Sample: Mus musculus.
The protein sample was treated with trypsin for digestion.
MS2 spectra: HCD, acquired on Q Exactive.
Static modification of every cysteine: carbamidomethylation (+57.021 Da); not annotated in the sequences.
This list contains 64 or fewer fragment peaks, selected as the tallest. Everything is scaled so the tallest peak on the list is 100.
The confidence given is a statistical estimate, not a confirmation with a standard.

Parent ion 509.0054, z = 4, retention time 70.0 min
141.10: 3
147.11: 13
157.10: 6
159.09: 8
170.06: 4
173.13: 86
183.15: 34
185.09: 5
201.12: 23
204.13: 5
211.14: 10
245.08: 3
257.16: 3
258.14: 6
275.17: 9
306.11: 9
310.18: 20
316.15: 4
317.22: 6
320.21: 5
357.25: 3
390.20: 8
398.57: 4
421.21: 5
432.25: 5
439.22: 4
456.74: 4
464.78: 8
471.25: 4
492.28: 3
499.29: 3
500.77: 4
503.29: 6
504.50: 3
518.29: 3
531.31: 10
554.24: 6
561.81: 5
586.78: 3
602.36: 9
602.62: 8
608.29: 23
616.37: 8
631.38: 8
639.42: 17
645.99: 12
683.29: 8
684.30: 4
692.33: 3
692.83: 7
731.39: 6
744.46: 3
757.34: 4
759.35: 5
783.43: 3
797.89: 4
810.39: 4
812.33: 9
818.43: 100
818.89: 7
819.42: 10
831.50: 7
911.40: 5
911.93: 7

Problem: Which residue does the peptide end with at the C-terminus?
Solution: K (lysine).

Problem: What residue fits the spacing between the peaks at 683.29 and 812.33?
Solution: gap=129.04; residue=glutamate (E); residue mass=129.04

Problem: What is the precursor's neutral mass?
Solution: That works out to 2031.992 Da: (m/z − 1.00728) × 4.

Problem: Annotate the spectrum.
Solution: {"147.11": "y1 +K", "310.18": "y2 +Y", "439.22": "y3 +E", "554.24": "y4 +D", "683.29": "y5 +E", "812.33": "y6 +E", "911.40": "y7 +V", "818.89": "y13^2", "911.93": "y14^2 +W", "608.29": "y14^3", "645.99": "y15^3 +I", "211.14": "b2 +PI", "561.81": "b9^2", "797.89": "b13^2", "421.21": "y3-18", "810.39": "y13-17^2", "183.15": "a2", "504.50": "parent-18^4", "471.25": "internal WQR", "159.09": "Imm-W"}

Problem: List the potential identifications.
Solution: PIWQRPSKEVEEDEYK
Estimated confidence: 99%

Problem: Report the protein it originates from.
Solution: Endoplasmin (Hsp90b1, P08113), residues 341 to 356.

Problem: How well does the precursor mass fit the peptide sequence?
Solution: Compared with the calculated m/z (509.0048), the error amounts to +1.1 ppm.